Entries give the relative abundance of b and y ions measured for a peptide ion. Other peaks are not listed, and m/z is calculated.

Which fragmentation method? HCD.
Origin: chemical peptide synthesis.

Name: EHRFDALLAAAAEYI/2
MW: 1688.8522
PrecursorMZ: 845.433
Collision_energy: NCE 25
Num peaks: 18
132.1019 5 y1
295.1652 44 y2
424.2078 8 y3
491.7589 11 b8++
527.2775 38 b9++
562.7960 63 b10++
598.3146 84 b11++
633.8331 58 b12++
698.3544 100 b13++
779.8860 32 b14++
869.4265 17 b7
982.5105 15 b8
1053.5476 13 b9
1124.5847 19 b10
1195.6218 23 b11
1266.6589 8 b12
1267.6569 15 y12
1395.7015 19 b13

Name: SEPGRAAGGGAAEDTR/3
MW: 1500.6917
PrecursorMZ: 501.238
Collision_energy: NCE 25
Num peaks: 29
175.1190 1 y1
217.0819 17 b2
276.1666 8 y2
296.1403 1 y5++
331.6588 1 y6++
335.1694 1 b7++
360.1696 1 y7++
388.6803 1 y8++
391.1936 2 y3
392.1908 1 b9++
420.7016 1 b10++
456.2201 1 b11++
491.7387 1 b12++
520.2361 4 y4
566.2787 1 y12++
591.2733 5 y5
594.7894 2 y13++
598.2944 1 b6
643.3158 100 y14++
662.3104 1 y6
669.3315 1 b7
719.3318 1 y7
726.3529 1 b8
776.3533 1 y8
783.3744 1 b9
833.3748 1 y9
840.3959 1 b10
911.4330 1 b11
982.4701 1 b12

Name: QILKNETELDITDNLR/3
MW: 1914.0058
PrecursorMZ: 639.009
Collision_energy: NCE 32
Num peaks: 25
175.1190 11 y1
242.1499 9 b2
288.2030 3 y2
309.6639 3 y5++
355.2340 2 b3
366.2060 3 y6++
402.2459 23 y3
478.7560 2 b8++
480.2614 1 y8++
517.2729 30 y4
592.8115 3 b10++
618.3206 100 y5
726.4145 2 b6
731.4046 42 y6
780.8969 3 y13++
827.4622 2 b7
837.4388 7 y14++
846.4316 65 y7
893.9809 1 y15++
956.5048 6 b8
959.5156 20 y8
1088.5582 7 y9
1184.6157 6 b10
1189.6060 2 y10
1432.6914 2 y12